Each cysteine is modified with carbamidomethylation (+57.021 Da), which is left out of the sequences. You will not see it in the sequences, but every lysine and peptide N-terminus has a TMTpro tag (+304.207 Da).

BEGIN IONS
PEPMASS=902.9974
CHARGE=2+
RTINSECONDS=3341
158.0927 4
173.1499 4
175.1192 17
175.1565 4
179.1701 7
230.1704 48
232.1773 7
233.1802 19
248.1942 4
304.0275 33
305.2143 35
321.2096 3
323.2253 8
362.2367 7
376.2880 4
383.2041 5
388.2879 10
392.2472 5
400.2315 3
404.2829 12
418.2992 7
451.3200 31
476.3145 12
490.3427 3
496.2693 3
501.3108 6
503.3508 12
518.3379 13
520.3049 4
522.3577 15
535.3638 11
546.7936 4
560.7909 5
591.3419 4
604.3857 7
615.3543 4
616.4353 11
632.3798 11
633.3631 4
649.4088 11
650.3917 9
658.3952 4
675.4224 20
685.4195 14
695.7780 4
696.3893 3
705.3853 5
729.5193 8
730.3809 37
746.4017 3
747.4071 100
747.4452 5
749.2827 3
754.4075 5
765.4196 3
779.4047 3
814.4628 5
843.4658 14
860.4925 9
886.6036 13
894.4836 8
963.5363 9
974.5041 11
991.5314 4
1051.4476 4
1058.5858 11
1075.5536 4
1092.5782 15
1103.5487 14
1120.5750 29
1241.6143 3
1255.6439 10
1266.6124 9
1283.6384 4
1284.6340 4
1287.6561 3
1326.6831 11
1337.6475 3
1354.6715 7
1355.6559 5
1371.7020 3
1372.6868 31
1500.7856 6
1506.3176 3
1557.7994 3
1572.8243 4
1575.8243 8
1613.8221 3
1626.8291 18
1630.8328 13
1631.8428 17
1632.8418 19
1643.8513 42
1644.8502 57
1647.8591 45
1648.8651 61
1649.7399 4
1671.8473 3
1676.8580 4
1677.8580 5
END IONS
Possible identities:
* GRNDLMEYAK (0.99)
Modifications: only the fixed ones | Calculated monoisotopic mass: 1803.9798 Da | Matched intensity: 39% | Source protein: Argininosuccinate synthase (Ass1, P09034) | Neutral mass: 1803.980 Da
Peak assignments: 747.4071: b4, 730.3809: b4-NH3, 305.2143: intact tag, 451.3200: y1, 1120.5750: b7, 522.3577: y2, 1092.5782: a7, 843.4658: b5-NH3, 685.4195: y3, 1103.5487: b7-NH3, 518.3379: b2, 974.5041: b6-NH3, 1058.5858: y6, 1326.6831: a9, 632.3798: b3, 1255.6439: a8, 860.4925: b5, 963.5363: a6, 1266.6124: b8-NH3, 894.4836: precursor-NH3^2, 604.3857: a3, 1354.6715: b9, 362.2367: b1, 501.3108: b2-NH3, 560.7909: b7^2, 814.4628: y4, 615.3543: b3-NH3, 991.5314: b6, 1284.6340: b8 isotope, 1283.6384: b8, 1337.6475: b9-NH3, 1287.6561: y8, 496.2693: b6^2, 490.3427: a2

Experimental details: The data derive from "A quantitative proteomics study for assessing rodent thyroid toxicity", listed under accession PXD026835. This sample is of Rattus norvegicus origin. The sample: strain: Wistar (RjHan:WI), male; material: liver; fraction: 1. The digestion used trypsin. Acquisition: HCD on Q Exactive HF.